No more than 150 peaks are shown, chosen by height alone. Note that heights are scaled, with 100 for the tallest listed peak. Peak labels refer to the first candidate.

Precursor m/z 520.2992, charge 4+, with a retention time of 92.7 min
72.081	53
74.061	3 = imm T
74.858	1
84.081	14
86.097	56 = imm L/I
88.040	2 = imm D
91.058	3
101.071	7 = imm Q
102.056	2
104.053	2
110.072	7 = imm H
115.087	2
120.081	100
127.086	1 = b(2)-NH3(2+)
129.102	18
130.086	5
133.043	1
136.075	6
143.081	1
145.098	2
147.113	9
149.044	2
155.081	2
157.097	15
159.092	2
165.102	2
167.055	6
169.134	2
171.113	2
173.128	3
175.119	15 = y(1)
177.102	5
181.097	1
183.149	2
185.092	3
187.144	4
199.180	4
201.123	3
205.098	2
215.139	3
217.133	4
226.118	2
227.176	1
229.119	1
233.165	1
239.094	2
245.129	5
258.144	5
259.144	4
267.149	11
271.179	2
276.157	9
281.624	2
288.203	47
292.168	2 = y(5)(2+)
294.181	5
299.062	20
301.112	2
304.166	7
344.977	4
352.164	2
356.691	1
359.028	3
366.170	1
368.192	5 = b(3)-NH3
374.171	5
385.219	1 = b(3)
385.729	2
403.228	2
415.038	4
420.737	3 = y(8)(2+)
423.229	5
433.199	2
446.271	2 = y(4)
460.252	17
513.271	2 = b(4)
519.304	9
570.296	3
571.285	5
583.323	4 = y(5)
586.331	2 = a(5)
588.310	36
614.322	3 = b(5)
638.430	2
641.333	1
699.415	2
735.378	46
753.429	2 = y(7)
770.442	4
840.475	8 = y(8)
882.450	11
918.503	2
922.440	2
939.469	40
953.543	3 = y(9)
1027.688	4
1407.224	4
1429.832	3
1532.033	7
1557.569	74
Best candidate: LRDQTLSPTIISGLHSIAR
Confidence: 90%
PTMs: none
Theoretical neutral mass: 2077.1644 Da
Error: +1.6 ppm
Matched intensity: 15%
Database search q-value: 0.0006
Protein match: Protein transport protein Sec31A (Sec31a, Q9Z2Q1)
Protein's organism: Rattus norvegicus
Residues the ladder does not order: L1-D3, L6-I10, G13-L14, S16-A18
Likely also present: VGFFQGDIR (2+, m/z 519.77): b(2) 157.097 | y(2) 288.203 | b(3) 304.166 | y(3) 403.228 | y(4) 460.252 | y(5) 588.310 | y(6) 735.378 | y(8) 939.469

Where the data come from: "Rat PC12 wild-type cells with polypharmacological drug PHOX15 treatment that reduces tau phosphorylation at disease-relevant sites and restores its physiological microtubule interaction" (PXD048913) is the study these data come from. This one is from Rattus norvegicus. NGF-differentiated PC12 cells were lysed in 8 M urea, reduced, alkylated and digested with trypsin/Lys-C; phosphopeptides were enriched with TiO2. Nano-LC on a PepMap C18 column, 180 min gradient, Q Exactive, label-free quantification. Protease: trypsin. The measurements were made on Q Exactive.